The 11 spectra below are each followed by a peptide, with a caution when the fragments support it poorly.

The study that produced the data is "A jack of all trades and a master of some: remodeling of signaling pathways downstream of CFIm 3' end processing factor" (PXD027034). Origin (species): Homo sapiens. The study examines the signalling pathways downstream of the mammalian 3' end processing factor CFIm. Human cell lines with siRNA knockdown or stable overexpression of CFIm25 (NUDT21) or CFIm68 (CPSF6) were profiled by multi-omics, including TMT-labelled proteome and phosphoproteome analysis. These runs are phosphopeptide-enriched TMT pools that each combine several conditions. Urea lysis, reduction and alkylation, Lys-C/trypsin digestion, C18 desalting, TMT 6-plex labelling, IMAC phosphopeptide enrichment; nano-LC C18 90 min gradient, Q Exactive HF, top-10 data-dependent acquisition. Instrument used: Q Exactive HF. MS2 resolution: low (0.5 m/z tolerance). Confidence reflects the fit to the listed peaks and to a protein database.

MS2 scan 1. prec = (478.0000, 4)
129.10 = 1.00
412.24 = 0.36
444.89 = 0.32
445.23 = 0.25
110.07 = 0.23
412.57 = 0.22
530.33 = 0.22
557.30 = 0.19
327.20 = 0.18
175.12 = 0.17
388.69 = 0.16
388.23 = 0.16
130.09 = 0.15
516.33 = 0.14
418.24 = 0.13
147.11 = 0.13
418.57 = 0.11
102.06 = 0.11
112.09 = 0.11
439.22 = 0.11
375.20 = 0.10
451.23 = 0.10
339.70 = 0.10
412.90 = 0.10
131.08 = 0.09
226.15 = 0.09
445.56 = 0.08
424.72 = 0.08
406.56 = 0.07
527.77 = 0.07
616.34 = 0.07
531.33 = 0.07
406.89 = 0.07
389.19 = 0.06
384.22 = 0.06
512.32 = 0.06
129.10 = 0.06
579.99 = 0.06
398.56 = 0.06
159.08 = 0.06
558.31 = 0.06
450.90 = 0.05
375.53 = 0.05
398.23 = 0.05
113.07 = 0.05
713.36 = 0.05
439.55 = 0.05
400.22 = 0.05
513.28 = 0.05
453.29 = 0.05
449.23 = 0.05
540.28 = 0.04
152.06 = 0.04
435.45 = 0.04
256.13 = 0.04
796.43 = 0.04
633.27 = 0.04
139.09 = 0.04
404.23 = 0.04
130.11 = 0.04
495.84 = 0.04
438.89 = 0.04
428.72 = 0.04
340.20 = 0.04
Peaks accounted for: -
Leading candidate: unknown
Observed mass: 1907.971 Da

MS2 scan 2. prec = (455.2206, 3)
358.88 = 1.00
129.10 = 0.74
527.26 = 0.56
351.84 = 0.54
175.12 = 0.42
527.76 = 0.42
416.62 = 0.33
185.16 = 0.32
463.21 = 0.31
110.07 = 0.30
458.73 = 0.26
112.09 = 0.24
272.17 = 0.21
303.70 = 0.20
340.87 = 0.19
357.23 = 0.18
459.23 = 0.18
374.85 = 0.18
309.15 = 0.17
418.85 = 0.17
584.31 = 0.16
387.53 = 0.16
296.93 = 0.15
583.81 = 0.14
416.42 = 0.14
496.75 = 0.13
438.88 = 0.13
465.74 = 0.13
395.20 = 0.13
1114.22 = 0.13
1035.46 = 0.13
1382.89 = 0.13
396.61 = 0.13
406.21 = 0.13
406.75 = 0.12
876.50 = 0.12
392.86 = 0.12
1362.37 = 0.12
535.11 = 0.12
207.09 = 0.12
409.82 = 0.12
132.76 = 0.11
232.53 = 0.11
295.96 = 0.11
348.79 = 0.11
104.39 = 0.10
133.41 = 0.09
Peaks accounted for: -
Leading candidate: unknown
Observed mass: 1362.640 Da

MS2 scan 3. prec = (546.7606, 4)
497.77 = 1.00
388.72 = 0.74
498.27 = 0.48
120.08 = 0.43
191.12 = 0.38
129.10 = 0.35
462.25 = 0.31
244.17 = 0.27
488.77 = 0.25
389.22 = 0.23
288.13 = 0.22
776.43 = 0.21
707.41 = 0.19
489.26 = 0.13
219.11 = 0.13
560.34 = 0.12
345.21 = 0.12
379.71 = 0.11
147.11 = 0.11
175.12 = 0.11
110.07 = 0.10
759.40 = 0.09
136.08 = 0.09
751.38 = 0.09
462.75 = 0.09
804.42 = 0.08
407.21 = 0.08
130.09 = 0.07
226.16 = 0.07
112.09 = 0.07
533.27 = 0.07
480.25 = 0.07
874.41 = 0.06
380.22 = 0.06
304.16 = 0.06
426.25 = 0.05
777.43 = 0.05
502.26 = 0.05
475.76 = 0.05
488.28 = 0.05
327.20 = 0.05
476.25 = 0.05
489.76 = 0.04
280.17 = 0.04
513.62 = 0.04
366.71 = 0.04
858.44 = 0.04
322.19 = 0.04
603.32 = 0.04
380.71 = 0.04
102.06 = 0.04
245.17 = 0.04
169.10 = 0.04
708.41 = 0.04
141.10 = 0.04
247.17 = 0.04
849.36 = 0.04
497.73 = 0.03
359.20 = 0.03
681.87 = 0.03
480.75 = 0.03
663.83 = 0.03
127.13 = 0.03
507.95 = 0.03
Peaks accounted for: -
Leading candidate: unidentified
Observed mass: 2183.013 Da

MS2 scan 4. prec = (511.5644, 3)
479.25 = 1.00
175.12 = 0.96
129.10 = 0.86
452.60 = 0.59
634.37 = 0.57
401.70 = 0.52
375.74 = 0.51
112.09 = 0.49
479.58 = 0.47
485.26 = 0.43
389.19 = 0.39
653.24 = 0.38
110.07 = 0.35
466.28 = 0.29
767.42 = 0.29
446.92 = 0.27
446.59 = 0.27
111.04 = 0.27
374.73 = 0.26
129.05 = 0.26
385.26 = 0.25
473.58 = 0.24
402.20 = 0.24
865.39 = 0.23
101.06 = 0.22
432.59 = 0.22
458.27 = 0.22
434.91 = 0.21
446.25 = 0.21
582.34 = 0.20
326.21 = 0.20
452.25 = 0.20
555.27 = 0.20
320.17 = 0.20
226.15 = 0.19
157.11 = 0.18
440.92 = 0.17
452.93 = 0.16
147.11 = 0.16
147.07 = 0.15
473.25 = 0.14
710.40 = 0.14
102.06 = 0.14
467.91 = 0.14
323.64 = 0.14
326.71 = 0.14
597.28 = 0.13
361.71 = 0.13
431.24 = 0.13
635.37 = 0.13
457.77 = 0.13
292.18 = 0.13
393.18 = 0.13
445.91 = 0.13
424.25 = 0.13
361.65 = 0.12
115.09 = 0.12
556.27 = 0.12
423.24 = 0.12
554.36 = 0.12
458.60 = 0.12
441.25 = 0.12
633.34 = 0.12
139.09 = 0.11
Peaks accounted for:
175.12 y1
389.19 y3
653.24 y5
375.74 y6^2
226.15 b2
440.92 b8^2
157.11 y1-H2O
458.27 y4-H3PO4
555.27 y5-H3PO4
101.06 a1
479.25 p-H3PO4^3
Leading candidate: KPTTSTS(+79.97)PPS(+79.97)TIR, long shot / KPTTS(+79.97)TSPPS(+79.97)TIR, long shot / KPTTST(+79.97)SPPS(+79.97)TIR, long shot / KPTT(+79.97)STSPPS(+79.97)TIR, long shot
Localization is not certain.
Observed mass: 1531.671 Da

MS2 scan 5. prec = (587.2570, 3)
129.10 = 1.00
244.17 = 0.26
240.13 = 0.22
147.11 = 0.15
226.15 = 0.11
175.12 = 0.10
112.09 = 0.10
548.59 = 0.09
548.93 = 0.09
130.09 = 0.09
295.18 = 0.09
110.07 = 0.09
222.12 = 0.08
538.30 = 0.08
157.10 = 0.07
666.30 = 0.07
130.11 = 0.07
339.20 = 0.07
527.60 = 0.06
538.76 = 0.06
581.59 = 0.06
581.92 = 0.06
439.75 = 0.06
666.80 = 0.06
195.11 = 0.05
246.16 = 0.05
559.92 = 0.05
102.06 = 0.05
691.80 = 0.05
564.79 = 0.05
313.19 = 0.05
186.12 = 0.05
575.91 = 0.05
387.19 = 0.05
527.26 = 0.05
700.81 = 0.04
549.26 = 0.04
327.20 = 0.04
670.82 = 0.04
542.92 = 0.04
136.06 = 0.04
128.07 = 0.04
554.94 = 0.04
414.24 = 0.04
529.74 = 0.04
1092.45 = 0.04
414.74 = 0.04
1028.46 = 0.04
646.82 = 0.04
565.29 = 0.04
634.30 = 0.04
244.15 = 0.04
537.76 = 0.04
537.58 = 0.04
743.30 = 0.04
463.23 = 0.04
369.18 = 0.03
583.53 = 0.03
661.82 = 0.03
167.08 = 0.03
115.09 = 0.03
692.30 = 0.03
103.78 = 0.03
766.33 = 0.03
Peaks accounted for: -
Leading candidate: none found
Observed mass: 1758.749 Da

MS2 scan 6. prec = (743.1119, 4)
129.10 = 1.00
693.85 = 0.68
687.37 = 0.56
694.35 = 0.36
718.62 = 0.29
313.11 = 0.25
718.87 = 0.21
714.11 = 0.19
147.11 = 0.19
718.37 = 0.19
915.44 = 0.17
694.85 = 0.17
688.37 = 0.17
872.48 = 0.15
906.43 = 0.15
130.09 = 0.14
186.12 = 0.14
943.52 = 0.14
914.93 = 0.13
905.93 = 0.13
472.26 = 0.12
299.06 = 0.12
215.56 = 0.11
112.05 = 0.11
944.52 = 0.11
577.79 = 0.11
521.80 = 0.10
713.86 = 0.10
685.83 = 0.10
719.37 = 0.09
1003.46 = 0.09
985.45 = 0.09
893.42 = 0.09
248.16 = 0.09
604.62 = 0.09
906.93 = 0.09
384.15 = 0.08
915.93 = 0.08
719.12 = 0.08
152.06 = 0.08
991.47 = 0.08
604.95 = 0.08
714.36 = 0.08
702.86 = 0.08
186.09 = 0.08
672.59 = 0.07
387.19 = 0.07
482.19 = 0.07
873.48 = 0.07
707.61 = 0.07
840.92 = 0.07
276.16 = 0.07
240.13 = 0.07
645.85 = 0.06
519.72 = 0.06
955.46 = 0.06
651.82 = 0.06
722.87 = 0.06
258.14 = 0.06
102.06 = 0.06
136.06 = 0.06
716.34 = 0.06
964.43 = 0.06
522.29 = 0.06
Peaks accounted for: -
Leading candidate: unassigned
Observed mass: 2968.418 Da

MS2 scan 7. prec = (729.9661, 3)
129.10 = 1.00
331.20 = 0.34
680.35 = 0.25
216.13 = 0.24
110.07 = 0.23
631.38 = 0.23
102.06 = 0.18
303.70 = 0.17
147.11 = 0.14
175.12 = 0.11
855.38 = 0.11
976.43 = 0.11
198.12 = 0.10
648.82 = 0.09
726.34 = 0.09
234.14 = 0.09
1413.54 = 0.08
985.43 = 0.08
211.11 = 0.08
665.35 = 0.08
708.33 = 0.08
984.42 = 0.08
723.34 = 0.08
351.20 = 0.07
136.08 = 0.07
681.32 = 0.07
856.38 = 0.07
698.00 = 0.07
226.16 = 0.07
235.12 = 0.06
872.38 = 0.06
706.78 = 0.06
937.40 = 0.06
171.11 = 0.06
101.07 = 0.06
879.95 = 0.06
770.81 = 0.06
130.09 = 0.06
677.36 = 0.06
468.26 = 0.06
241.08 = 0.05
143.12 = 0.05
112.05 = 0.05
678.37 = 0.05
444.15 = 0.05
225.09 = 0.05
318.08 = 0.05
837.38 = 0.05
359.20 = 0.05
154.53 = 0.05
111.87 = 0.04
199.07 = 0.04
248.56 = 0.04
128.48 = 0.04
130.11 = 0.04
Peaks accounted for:
147.11 y1
234.14 y2
143.12 b2^2
1413.54 b12
216.13 y2-H2O
677.36 y7-H3PO4
976.43 y10-H3PO4
631.38 b5-NH3
129.10 a1 or y1-H2O
136.08 Imm-Y
Leading candidate: RQSYLNS(+79.97)ANVEAGS(+79.97)ADMSK, likely / RQSY(+79.97)LNSANVEAGS(+79.97)ADMSK, long shot / RQSYLNS(+79.97)ANVEAGSADMS(+79.97)K, long shot
Localization is not certain.
Observed mass: 2186.876 Da

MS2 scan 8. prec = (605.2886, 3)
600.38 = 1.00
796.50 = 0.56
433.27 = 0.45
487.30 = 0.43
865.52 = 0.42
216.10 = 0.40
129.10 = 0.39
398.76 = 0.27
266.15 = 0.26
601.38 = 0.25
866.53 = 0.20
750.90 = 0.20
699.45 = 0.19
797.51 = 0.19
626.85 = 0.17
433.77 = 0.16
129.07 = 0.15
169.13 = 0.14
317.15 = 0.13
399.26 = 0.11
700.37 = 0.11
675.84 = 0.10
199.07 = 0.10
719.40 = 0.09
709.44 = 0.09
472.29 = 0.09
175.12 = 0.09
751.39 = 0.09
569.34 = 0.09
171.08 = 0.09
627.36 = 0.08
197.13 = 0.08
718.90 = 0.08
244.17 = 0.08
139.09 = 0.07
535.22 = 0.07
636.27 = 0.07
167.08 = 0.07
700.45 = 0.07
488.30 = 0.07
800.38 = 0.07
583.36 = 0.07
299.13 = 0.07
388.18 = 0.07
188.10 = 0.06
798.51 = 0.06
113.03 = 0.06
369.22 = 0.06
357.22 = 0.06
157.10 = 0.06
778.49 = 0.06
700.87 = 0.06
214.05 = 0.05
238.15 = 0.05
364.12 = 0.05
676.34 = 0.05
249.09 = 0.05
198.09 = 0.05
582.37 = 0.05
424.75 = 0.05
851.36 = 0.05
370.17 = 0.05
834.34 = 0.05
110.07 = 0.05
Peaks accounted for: -
Leading candidate: not identified
Observed mass: 1812.844 Da

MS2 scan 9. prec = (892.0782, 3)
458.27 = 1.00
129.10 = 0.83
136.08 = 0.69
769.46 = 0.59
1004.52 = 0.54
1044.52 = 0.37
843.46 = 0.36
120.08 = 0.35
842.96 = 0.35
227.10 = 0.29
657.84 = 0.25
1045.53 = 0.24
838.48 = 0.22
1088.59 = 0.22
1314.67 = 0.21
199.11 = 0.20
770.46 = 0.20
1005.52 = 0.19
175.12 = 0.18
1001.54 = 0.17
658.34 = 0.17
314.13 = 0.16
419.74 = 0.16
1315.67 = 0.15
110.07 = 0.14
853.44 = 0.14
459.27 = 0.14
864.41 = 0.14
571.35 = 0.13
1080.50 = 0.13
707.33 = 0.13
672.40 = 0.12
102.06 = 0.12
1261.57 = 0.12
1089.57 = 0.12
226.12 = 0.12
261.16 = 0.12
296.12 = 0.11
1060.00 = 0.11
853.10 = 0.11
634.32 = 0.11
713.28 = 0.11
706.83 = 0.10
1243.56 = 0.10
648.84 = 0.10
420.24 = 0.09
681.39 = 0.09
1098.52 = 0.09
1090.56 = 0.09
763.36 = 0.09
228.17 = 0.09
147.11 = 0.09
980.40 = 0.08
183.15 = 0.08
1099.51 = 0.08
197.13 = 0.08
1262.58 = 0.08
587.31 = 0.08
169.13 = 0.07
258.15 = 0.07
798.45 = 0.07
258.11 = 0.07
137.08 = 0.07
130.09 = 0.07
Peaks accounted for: -
Leading candidate: none found
Observed mass: 2673.213 Da

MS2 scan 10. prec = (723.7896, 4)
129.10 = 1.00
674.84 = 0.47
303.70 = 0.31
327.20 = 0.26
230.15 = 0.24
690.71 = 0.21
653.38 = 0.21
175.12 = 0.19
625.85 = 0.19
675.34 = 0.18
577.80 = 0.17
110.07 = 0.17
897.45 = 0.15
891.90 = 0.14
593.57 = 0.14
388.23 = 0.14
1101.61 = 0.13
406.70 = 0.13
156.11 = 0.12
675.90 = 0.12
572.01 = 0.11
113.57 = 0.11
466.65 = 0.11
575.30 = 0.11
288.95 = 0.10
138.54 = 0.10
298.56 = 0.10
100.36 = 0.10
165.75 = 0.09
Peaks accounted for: -
Leading candidate: none found
Observed mass: 2891.129 Da

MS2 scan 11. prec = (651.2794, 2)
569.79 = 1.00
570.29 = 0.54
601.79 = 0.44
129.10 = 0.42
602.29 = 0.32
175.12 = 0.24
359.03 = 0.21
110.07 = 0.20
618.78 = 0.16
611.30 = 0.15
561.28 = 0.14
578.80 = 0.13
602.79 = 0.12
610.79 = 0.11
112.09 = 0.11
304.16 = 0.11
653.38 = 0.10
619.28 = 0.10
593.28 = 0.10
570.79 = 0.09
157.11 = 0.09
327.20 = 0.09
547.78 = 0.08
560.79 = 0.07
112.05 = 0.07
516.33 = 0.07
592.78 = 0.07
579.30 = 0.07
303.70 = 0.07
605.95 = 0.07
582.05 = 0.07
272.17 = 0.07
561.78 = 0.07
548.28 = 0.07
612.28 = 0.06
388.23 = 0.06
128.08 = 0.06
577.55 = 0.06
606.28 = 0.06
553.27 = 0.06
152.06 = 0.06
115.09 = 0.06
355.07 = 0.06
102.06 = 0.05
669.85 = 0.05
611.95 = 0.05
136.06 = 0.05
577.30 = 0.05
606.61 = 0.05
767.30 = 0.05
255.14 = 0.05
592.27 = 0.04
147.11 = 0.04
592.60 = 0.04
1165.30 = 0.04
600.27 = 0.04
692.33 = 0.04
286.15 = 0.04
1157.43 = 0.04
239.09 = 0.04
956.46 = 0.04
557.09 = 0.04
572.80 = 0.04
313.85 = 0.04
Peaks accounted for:
175.12 y1
272.17 y2
359.03 y3
577.30 b4
157.11 y1-H2O
255.14 y2-NH3
579.30 y5-H2O
570.29 y6-H3PO4
304.16 b6-H3PO4^2
606.28 a5
602.29 p-H3PO4^2
Leading candidate: S(+79.97)PRRGAAS(+79.97)SPR, toss-up / S(+79.97)PRRGAASS(+79.97)PR, toss-up
Localization is not certain.
Protein's organism: Homo sapiens; Observed mass: 1300.544 Da